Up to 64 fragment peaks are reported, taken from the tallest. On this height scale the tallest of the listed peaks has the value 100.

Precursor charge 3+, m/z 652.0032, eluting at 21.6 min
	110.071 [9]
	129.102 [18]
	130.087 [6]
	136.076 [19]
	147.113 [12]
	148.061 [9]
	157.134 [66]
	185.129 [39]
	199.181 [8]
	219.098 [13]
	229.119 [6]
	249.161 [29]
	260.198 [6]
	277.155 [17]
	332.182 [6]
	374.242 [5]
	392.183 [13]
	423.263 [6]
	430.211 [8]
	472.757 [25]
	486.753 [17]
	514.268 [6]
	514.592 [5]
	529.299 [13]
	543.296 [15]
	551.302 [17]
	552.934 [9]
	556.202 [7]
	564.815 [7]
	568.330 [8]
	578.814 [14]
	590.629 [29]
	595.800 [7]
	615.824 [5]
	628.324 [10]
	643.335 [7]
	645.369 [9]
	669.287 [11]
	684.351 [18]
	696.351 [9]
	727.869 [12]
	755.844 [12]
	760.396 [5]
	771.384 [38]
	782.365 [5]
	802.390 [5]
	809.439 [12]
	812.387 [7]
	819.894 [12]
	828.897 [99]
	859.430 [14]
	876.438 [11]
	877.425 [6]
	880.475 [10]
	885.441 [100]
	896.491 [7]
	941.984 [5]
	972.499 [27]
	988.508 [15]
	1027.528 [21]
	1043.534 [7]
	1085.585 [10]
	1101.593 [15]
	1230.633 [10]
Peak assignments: 147.11 -> y1 | 260.20 -> y2 | 374.24 -> y3 | 645.37 -> y5 | 760.40 -> y6 | 988.51 -> y8 | 1101.59 -> y9 | 551.30 -> y9 2+ | 1230.63 -> y10 | 615.82 -> y10 2+ | 684.35 -> y11 2+ | 727.87 -> y12 2+ | 771.38 -> y13 2+ | 828.90 -> y14 2+ | 552.93 -> y14 3+ | 885.44 -> y15 2+ | 590.63 -> y15 3+ | 941.98 -> y16 2+ | 628.32 -> y16 3+ | 185.13 -> b2 | 129.10 -> y1-H2O | 130.09 -> y1-NH3 | 819.89 -> y14-H2O 2+ | 876.44 -> y15-H2O 2+ | 782.37 -> b14-NH3 2+ | 157.13 -> a2 | 229.12 -> ID internal | 110.07 -> H immonium
Candidates, best first:
  ALIDSSHEIEVDRDNLK | high
Mods: none
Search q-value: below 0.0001
From protein: Probable ribosomal RNA small subunit methyltransferase A (rsmA, Q6LYK4)
Residues: 212-228
Residues whose order the peaks leave open: E10-V11, R13-D14
Apparently also in the isolation window: LYMKEHGILAE/2 at m/z 652.34, with 148.06 -> y1 | 219.10 -> y2 | 277.16 -> b2 | 332.18 -> y3 | 802.39 -> b6 | 896.49 -> y8 | 972.50 -> b8 | 1027.53 -> y9 | 1085.59 -> b9

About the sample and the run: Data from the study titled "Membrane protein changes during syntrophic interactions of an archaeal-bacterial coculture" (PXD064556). The study covers Nitratidesulfovibrio vulgaris str. Hildenborough and Methanococcus maripaludis S2. Recorded for this sample: treatment: monoculture; material: whole cells; medium: CCMA medium, anaerobic, 37 °C; time: stationary phase. Peptides were generated by digestion with trypsin. Instrument used: Orbitrap Exploris 480. Fragmentation used: HCD.